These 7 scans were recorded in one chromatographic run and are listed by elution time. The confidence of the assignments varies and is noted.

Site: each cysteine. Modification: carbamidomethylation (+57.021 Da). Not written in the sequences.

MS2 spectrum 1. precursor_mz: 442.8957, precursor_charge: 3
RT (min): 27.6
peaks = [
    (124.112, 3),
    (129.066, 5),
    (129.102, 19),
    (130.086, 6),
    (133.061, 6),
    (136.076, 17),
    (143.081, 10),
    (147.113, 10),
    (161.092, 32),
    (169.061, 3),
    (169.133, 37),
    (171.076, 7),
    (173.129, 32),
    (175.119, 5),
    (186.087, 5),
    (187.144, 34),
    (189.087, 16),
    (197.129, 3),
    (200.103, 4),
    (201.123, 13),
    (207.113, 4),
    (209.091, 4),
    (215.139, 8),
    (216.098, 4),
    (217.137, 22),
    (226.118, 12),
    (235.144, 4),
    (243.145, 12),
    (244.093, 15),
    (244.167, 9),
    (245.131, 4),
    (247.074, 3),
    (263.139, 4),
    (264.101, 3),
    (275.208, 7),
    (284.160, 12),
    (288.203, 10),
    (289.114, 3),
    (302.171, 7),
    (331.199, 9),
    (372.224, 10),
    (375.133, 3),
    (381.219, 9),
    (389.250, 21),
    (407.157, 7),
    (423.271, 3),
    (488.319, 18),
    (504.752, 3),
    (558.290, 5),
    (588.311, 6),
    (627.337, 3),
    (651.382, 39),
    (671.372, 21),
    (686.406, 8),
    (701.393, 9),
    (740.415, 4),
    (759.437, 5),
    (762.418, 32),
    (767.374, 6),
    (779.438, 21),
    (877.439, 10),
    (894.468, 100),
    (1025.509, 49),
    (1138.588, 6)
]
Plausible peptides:
#1 TSLMN(deam)QYVNKK (prob. 98%)
Calculated monoisotopic mass: 1325.6649 Da
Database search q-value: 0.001
Precursor neutral mass: 1325.665 Da
Peak annotations: 129.102: y1-H2O | 130.086: y1-NH3 | 136.076: immonium Y | 147.113: y1 | 161.092: a2 | 171.076: b2-H2O | 173.129: internal SL-CO | 189.087: b2 | 201.123: internal SL | 216.098: internal N(deam)Q-CO | 217.137: internal LM-CO | 235.144: internal YV-CO | 243.145: internal NK | 244.093: internal N(deam)Q | 245.131: internal LM | 247.074: internal MN(deam) | 263.139: internal YV | 275.208: y2 | 284.160: b3-H2O | 302.171: b3 | 372.224: y3-NH3 | 375.133: internal MN(deam)Q | 389.250: y3 | 407.157: internal N(deam)QY | 488.319: y4 | 651.382: y5 | 762.418: y6-NH3 | 779.438: y6 | 877.439: y7-NH3 | 894.468: y7 | 1025.509: y8 | 1138.588: y9

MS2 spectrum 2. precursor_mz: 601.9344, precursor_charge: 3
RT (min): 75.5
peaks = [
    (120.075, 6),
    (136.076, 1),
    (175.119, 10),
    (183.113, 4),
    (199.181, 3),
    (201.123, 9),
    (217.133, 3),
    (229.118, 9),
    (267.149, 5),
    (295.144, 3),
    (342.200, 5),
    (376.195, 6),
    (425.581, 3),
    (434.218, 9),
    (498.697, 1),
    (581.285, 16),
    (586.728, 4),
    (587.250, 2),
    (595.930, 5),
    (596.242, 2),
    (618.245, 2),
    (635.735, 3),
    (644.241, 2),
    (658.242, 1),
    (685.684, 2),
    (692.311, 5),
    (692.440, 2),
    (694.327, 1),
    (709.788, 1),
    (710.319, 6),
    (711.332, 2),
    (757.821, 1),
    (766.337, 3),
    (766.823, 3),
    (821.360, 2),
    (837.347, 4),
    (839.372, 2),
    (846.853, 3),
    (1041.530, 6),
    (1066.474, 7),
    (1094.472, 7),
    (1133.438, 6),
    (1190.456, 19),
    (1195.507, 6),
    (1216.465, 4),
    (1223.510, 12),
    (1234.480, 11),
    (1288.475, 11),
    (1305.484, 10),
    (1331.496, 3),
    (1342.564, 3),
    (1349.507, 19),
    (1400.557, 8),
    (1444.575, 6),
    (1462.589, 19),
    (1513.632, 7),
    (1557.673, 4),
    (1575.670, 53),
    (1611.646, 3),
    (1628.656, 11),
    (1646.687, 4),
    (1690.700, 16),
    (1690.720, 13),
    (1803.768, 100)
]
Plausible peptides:
#1 LDILDTAGQEEFGAMR, carrying a calcium ion in place of two protons (+37.947 Da) at an undetermined site (prob. 90%)
Precursor neutral mass: 1802.781 Da
Peak annotations: 175.119: y1 | 201.123: a2 | 229.118: b2 | 342.200: b3 | 434.218: y4 | 581.285: y5 | 595.930: precursor-H2O^3 | 692.311: y6-H2O | 710.319: y6 | 837.347: y15-NH3^2 | 1066.474: a10 | 1094.472: b10 | 1133.438: y10 | 1195.507: a11 | 1216.465: y11-H2O | 1223.510: b11 | 1234.480: y11 | 1331.496: y12-H2O | 1349.507: y12 | 1444.575: y13-H2O | 1462.589: y13 | 1557.673: y14-H2O | 1575.670: y14 | 1611.646: b15-H2O | 1690.700: y15

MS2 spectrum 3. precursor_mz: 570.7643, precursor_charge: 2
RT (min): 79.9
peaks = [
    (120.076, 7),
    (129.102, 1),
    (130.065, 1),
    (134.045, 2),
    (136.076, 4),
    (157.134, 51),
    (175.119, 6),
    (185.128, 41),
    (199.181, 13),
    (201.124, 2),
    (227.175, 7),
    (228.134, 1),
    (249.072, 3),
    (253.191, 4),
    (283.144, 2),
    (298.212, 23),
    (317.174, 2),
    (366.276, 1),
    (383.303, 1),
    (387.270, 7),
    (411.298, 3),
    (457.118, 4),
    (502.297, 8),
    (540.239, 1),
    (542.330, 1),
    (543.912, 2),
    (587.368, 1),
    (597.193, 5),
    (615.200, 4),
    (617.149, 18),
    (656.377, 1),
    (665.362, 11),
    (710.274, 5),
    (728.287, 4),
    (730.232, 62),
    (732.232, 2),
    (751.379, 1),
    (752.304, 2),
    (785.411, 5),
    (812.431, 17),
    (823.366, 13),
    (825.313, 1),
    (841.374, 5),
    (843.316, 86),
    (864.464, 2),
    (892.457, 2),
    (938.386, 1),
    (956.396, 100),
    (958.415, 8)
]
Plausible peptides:
#1 ALLLLCGEDD with a sodium ion in place of a proton (+21.982 Da); the site is not settled (prob. 90%)
Precursor neutral mass: 1139.514 Da
Peak annotations: 134.045: y1 | 157.134: a2 | 185.128: b2 | 199.181: internal LL-CO | 227.175: internal LL | 249.072: y2 | 298.212: b3 | 383.303: a4 | 411.298: b4 | 457.118: y4 | 617.149: y5 | 730.232: y6 | 825.313: y7-H2O | 843.316: y7 | 864.464: a8 | 892.457: b8 | 938.386: y8-H2O | 956.396: y8

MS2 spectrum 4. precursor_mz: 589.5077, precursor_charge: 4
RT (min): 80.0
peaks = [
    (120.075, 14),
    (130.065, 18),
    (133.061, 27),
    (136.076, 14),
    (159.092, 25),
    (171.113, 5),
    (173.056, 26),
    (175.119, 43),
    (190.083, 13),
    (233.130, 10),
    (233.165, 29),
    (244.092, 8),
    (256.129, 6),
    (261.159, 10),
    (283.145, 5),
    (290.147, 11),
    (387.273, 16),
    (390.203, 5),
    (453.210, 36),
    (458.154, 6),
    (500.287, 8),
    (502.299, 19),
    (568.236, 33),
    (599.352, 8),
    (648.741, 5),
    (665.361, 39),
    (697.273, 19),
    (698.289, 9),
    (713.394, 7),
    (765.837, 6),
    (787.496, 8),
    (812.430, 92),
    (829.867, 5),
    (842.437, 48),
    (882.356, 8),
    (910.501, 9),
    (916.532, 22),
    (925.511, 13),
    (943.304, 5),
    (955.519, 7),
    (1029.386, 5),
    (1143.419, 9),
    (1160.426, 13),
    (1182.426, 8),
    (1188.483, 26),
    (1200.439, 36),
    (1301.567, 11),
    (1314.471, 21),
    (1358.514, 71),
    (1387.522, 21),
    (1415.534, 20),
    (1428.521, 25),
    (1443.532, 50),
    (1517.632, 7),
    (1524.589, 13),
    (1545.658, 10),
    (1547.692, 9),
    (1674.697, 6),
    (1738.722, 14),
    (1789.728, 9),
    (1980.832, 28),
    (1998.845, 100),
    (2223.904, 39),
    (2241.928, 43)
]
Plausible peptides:
#1 IGGEPYTLGLFDTAGQEDYDR, carrying a calcium ion in place of two protons (+37.947 Da) at an undetermined site (prob. 90%)
Precursor neutral mass: 2354.002 Da
Peak annotations: 136.076: immonium Y | 171.113: b2 | 175.119: y1 | 244.092: internal GGE | 290.147: y2 | 453.210: y3 | 568.236: y4 | 697.273: y5 | 882.356: y7 | 1301.567: b12 | 1524.589: y13 | 1738.722: y15 | 1980.832: y17-H2O | 1998.845: y17 | 2223.904: y20-H2O | 2241.928: y20

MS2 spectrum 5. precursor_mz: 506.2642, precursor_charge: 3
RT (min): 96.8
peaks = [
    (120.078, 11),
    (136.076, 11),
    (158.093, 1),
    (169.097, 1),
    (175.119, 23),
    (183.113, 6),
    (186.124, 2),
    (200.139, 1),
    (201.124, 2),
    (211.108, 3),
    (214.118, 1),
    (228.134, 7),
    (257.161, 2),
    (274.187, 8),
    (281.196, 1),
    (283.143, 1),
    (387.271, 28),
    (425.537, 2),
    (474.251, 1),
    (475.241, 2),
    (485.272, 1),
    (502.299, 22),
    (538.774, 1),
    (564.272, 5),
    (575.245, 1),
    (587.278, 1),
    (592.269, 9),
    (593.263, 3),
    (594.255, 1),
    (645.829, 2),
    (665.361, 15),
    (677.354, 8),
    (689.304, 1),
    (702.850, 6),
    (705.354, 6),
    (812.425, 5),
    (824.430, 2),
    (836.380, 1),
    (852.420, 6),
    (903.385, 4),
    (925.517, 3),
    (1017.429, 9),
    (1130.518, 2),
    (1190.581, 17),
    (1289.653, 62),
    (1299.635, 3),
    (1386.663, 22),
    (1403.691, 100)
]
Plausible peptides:
#1 INVNEIFYDLVR plus a sodium ion in place of a proton (+21.982 Da), site not determined (prob. 90%)
Precursor neutral mass: 1515.771 Da
Peak annotations: 136.076: immonium Y | 158.093: y1-NH3 | 175.119: y1 | 186.124: internal NV-CO | 200.139: a2 | 211.108: b2-NH3 | 214.118: internal NV | 228.134: b2 | 257.161: y2-NH3 | 274.187: y2 | 387.271: y3 | 485.272: y4-NH3 | 502.299: y4 | 538.774: y8^2 | 564.272: a5 | 575.245: b5-NH3 | 587.278: y9-NH3^2 | 592.269: b5 | 665.361: y5 | 705.354: b6 | 812.425: y6 | 824.430: a7 | 852.420: b7 | 925.517: y7 | 1130.518: b9 | 1190.581: y9 | 1289.653: y10 | 1386.663: y11-NH3 | 1403.691: y11

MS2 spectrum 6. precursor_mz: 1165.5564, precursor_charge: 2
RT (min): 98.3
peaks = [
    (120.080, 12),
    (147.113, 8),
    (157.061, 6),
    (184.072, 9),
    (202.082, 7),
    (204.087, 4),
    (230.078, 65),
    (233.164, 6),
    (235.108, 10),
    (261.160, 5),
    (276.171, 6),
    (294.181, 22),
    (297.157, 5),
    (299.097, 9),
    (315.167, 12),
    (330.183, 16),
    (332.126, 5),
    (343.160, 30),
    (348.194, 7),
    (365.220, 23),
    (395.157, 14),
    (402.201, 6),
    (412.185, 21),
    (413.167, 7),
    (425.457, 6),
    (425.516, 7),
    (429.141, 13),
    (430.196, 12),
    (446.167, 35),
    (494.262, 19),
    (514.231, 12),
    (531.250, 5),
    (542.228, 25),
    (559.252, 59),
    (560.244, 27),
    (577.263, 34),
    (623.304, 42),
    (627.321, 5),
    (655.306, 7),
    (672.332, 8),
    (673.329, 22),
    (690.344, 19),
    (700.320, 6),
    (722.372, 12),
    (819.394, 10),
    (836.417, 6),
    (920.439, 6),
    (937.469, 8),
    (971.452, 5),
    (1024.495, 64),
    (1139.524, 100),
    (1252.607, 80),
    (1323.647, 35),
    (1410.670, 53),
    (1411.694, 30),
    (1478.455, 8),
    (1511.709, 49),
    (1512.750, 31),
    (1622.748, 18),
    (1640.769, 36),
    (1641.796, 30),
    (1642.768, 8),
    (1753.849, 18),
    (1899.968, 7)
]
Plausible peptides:
#1 NN(deam)LSFIETSALDSTNVEEAFK (prob. 70%)
#2 N(deam)NLSFIETSALDSTNVEEAFK (prob. 30%)
The peaks do not settle the modification site.
Precursor neutral mass: 2329.098 Da
Peak annotations for the first candidate: 120.080: immonium F | 147.113: y1 | 202.082: a2 | 230.078: b2 | 233.164: internal FI-CO | 235.108: internal SF | 261.160: internal FI | 276.171: y2-H2O | 294.181: y2 | 315.167: a3 | 343.160: b3 | 348.194: y3-NH3 | 365.220: y3 | 402.201: a4 | 412.185: b4-H2O | 413.167: b4-NH3 | 430.196: b4 | 494.262: y4 | 559.252: b5-H2O | 577.263: b5 | 623.304: y5 | 672.332: b6-H2O | 690.344: b6 | 722.372: y6 | 819.394: b7 | 836.417: y7 | 920.439: b8 | 937.469: y8 | 1024.495: y9 | 1139.524: y10 | 1252.607: y11 | 1323.647: y12 | 1410.670: y13 | 1622.748: y15-H2O | 1640.769: y15 | 1753.849: y16

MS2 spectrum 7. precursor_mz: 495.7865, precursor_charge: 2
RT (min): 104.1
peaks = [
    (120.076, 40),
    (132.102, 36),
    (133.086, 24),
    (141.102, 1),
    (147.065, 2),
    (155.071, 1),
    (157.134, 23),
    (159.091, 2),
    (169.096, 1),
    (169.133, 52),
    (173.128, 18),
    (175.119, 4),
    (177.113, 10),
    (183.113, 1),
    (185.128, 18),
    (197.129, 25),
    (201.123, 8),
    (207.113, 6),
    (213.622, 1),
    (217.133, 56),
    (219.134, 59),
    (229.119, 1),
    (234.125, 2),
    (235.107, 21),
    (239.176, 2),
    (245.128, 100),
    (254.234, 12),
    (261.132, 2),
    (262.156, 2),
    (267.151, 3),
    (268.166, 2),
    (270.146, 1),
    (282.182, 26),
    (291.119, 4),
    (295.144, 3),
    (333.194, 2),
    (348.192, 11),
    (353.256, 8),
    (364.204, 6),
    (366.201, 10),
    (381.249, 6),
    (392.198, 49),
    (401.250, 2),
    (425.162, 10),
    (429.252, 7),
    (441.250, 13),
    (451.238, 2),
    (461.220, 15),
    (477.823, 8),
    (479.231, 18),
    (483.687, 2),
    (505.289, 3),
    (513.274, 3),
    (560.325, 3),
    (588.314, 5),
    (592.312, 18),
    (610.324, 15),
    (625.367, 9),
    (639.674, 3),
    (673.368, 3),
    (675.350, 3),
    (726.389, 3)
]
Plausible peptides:
#1 LAPVPFFSL (prob. 99%)
Calculated monoisotopic mass: 989.5586 Da
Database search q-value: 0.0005
Precursor neutral mass: 989.558 Da
Peptide ends: one end was not made by the enzyme
Peak annotations: 132.102: y1 | 157.134: a2 | 185.128: b2 | 201.123: y2-H2O | 219.134: y2 | 268.166: internal APV | 282.182: b3 | 348.192: y3-H2O | 353.256: a4 | 366.201: y3 | 381.249: b4 | 392.198: internal PFF | 441.250: internal PVPF | 479.231: internal PFFS | 513.274: y4 | 588.314: internal PVPFF | 592.312: y5-H2O | 610.324: y5 | 625.367: b6 | 675.350: internal PVPFFS

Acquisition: Species listed for the study: Homo sapiens and Mus musculus. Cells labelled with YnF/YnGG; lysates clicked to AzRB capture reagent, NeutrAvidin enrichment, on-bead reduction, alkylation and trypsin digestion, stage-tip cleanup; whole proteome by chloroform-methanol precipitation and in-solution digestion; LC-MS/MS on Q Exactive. The digest was prepared with trypsin. Instrument: Q Exactive.